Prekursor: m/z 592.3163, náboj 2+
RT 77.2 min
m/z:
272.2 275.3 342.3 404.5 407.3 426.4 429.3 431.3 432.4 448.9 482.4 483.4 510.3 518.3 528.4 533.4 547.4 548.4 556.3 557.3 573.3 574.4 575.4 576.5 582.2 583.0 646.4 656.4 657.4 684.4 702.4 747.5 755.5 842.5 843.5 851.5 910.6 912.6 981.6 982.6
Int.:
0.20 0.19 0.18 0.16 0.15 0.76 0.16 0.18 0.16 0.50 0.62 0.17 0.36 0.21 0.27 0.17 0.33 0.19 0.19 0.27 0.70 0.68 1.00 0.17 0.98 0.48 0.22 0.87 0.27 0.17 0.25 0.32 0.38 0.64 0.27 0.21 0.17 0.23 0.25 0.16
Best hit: GGQVSVC(pam)PLPR
Posterior probability: 90%
Other contenders: n/a
Elemental formula: C50H86N16O15S; Backbone bonds with an ion: 5 of 10; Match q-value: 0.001; Neutral mass: 1182.618 Da
What each peak is:
- 272.2: y2
- 342.3: b4
- 429.3: b5
- 482.4: y4
- 483.4: y4 isotope
- 510.3: b6-H2O
- 528.4: b6
- 656.4: y5
- 657.4: y5 isotope
- 684.4: b7-H2O
- 702.4: b7
- 755.5: y6
- 842.5: y7
- 843.5: y7 isotope
- 912.6: b9
- 981.6: a10

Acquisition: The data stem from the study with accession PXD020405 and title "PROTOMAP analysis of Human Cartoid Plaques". The specimen is from Homo sapiens. The sample: material: carotid atherosclerotic plaque tissue; clinical group: carotid atherosclerosis; method: SDS-PAGE in-gel tryptic digest, label-free LC-MS/MS; fraction: gel band 4. Digested with trypsin. Fragmentation method: CID. The fragment scans are low resolution (about ±0.5 m/z).